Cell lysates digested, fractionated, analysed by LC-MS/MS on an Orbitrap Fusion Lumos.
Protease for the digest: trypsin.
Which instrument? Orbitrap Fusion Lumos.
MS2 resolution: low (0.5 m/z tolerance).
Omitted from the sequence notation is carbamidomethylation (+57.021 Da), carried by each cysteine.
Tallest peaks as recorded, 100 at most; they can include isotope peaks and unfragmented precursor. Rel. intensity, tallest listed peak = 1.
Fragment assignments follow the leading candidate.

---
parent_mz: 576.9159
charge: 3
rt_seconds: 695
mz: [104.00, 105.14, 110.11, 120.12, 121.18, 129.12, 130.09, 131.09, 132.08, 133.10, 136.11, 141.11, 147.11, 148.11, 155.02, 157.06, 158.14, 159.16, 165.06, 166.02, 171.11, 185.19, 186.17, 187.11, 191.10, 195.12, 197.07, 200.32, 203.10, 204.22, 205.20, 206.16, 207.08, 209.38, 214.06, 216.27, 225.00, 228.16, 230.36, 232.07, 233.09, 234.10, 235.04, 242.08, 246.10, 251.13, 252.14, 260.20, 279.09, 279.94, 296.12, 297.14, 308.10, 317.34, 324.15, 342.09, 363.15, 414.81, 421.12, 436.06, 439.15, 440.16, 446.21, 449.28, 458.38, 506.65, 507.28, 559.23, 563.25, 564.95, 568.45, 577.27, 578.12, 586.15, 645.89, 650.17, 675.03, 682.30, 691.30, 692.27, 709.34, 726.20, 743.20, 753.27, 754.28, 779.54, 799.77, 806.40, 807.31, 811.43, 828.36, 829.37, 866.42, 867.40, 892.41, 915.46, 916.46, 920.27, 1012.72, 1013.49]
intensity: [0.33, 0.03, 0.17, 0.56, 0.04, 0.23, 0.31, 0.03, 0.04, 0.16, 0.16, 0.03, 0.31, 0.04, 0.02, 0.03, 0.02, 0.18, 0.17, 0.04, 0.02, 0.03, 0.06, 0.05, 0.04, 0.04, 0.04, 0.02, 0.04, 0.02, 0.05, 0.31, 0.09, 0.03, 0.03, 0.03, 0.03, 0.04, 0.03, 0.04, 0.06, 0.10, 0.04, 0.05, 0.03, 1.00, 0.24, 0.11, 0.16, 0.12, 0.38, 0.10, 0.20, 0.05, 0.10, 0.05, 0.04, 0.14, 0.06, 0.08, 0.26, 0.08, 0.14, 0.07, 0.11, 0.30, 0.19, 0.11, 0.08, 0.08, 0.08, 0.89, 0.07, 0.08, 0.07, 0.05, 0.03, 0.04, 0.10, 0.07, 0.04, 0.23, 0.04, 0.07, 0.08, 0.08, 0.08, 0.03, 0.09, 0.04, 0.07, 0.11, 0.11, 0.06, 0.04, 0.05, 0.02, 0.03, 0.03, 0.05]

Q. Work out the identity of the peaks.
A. 147.11 y1 +K, 260.20 y2 +L, 446.21 y3 +W, 691.30 y5 +NM, 828.36 y6 +H, 414.81 y6^2+, 915.46 y7 +S, 458.38 y7^2+, 506.65 y8^2+ +P, 645.89 y10^2+ +YD, 279.09 b2 +MF, 439.15 b3 +C, 129.12 y1-H2O, 130.09 y1-NH3, 559.23 y4-H2O, 421.12 b3-H2O, 251.13 a2, 726.20 b11-H2O^2+ or y11^2+, 104.00 imm(M), 110.11 imm(H), 120.12 imm(F), 136.11 imm(Y), 159.16 imm(W), 440.16 b3 isotope, 916.46 y7 isotope

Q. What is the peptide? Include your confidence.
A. MFCYDPSHNMWLK - near certain, 99%

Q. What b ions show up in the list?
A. b2 and b3.

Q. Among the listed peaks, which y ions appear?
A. y1, y2, y3, y5, y6, y7, y8 and y10.

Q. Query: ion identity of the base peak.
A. It is a2 at m/z 251.13: the first 2 residues (MF), charge 1+, minus CO.